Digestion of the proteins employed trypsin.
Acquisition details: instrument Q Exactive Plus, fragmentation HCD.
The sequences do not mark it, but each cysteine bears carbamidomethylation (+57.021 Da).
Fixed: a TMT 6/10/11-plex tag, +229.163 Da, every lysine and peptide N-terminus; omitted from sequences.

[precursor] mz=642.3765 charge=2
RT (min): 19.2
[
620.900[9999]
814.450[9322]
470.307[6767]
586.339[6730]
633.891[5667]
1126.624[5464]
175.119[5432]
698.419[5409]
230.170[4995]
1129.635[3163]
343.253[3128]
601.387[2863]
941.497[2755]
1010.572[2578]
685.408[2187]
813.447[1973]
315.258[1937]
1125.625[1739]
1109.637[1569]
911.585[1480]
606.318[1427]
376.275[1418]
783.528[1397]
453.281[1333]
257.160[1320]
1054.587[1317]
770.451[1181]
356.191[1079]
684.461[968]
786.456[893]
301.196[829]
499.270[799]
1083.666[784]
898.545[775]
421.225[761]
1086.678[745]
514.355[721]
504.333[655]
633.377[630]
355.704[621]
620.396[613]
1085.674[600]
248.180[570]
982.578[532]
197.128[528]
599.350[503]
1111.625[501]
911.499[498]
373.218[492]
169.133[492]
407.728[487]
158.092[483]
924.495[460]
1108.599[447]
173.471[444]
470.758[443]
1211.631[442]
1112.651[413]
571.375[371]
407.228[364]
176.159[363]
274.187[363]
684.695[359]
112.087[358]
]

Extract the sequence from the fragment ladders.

Taking the precursor at m/z 642.3765 with its charge of 2+, we get a neutral mass of 1282.738 Da.

Stepping through the y ions from the C-terminus, beginning from water plus a proton (19.018):
y1 175.119: +156.101 = R
y2 274.187: +99.068 = V
y4 470.307: +196.120 = maybe P + V; order not shown
y5 599.350: +129.043 = E
y6 698.419: +99.069 = V
y7 813.447: +115.028 = D
y8 941.497: +128.050 = Q
What is left from the last y ion to MH+: 342.25 = L/I with the terminal +229.16

For the b series, read from the N-terminus and start from a proton (1.007):
b1 343.253: +342.246 = L/I with the terminal +229.16
b3 586.339: +243.086 = maybe D + Q, or E + N, or G + W; order not shown
b4 685.408: +99.069 = V
b5 814.450: +129.042 = E
b6 911.499: +97.049 = P
b7 1010.572: +99.073 = V
b8 1109.637: +99.065 = V
Spacing between the final b ion and MH+ minus water: 156.10 = R

The assignment is LQDVEPVVR, and calculation gives its mass as 1282.745 Da. Note that the steps do not separate L from I.

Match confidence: 99%
Ion assignments:
m/z 175.119: y1
m/z 274.187: y2
m/z 470.307: y4
m/z 599.350: y5
m/z 698.419: y6
m/z 813.447: y7
m/z 407.228: y7 2+
m/z 941.497: y8
m/z 343.253: b1
m/z 586.339: b3
m/z 685.408: b4
m/z 814.450: b5
m/z 911.499: b6
m/z 1010.572: b7
m/z 1109.637: b8
m/z 158.092: y1-NH3
m/z 257.160: y2-NH3
m/z 453.281: y4-NH3
m/z 315.258: a1
m/z 786.456: a5
m/z 982.578: a7
m/z 633.377: precursor-H2O 2+
m/z 169.133: int. PV-CO
m/z 197.128: int. PV
m/z 112.087: imm R-NH3
m/z 230.170: intact tag